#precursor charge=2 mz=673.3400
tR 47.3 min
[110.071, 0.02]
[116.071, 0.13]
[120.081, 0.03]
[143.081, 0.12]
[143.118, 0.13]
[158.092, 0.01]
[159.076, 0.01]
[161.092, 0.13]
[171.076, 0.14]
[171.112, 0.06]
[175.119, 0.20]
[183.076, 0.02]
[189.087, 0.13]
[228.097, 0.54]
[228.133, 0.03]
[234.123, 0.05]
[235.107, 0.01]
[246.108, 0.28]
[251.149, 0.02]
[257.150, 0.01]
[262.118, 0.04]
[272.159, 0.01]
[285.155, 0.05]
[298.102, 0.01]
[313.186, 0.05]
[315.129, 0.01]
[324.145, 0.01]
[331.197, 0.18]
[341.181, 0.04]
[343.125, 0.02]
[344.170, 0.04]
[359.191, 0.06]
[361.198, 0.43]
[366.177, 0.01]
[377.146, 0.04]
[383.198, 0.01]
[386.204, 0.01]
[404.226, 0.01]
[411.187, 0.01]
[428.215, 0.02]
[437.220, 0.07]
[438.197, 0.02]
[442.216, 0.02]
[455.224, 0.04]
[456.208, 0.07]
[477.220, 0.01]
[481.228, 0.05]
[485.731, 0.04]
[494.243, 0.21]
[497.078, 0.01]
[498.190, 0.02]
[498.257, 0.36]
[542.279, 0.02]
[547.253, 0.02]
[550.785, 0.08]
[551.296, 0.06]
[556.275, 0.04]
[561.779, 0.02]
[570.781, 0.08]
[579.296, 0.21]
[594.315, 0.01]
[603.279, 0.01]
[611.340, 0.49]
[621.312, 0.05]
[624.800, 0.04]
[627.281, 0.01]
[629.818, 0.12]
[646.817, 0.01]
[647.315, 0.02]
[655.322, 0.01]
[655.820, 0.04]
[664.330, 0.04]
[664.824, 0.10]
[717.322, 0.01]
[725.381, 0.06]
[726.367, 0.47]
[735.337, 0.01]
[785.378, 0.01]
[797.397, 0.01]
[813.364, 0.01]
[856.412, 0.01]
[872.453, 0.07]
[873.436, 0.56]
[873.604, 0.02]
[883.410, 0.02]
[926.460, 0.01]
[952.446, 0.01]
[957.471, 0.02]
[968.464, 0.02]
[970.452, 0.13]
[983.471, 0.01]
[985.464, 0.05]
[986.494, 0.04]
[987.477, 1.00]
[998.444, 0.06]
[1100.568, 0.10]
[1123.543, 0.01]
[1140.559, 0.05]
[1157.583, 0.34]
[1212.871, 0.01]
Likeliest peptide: STGLNFN(+0.98)LHWR (fairly high)
Matched intensity: 86%
Bonds covered: 10 of 10
Species: Homo sapiens
Observed mass: 1344.665 Da
Labelled peaks:
mz,ion
110.071,Imm-H
120.081,Imm-F
143.118,int(GL-CO)
158.092,y1-NH3
159.076,int(TG)
161.092,a2
171.076,b2-H2O
171.112,int(GL)
175.119,y1
189.087,b2
228.097,b3-H2O
228.133,int(LN)
234.123,int(NF-CO)
246.108,b3
251.149,int(LH)
262.118,int(NF)
272.159,int(TGL)
285.155,int(GLN)
324.145,int(HW)
331.197,a4
341.181,b4-H2O
344.170,y2-NH3
359.191,b4
361.198,y2
366.177,int(N(+0.98)LH)
377.146,int(NFN(+0.98))
386.204,int(TGLN)
437.220,y6^2+
455.224,b5-H2O
456.208,b5-NH3
481.228,y3-NH3
485.731,y7-NH3^2+
494.243,y7^2+
498.257,y3
550.785,y8^2+
570.781,y9-NH3^2+
579.296,y9^2+
594.315,y4-NH3
603.279,b6-NH3
611.340,y4
621.312,y10-NH3^2+
629.818,y10^2+
664.330,parent-H2O^2+
664.824,parent-NH3^2+
717.322,b7-H2O
726.367,y5
856.412,y6-NH3
873.436,y6
970.452,y7-NH3
985.464,b9
987.477,y7
1100.568,y8
1140.559,y9-NH3
1157.583,y9

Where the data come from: The sample was obtained from Homo sapiens. Protease: trypsin. Fragmentation = HCD.